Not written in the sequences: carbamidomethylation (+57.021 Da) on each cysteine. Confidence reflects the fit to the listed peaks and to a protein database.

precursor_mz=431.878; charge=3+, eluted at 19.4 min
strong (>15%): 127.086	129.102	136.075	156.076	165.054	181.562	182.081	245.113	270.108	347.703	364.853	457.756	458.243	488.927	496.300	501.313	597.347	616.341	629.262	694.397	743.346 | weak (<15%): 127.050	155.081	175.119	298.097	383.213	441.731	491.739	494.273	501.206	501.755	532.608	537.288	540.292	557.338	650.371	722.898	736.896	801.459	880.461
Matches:
* GSGPDGEPTIRAH - confident, 99%
Modified residues: none
Molecular formula: C53H84N18O20
Monoisotopic mass: 1292.6109 Da
Matched intensity: 32%
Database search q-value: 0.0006
Termini: one end was not made by the enzyme
Assignments:
156.08 y1 +H
383.21 y3 +RA
496.30 y4 +I
597.35 y5 +T
694.40 y6 +P
347.70 y6(2+)
880.46 y8 +GE
364.85 y10(3+) +PD
127.05 b2-H2O
270.11 GPD internal

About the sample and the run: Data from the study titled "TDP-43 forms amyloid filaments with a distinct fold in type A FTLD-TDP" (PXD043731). The sample is from Homo sapiens. Protease: chymotrypsin. For these measurements the instrument was Orbitrap Eclipse and fragmentation was done by HCD.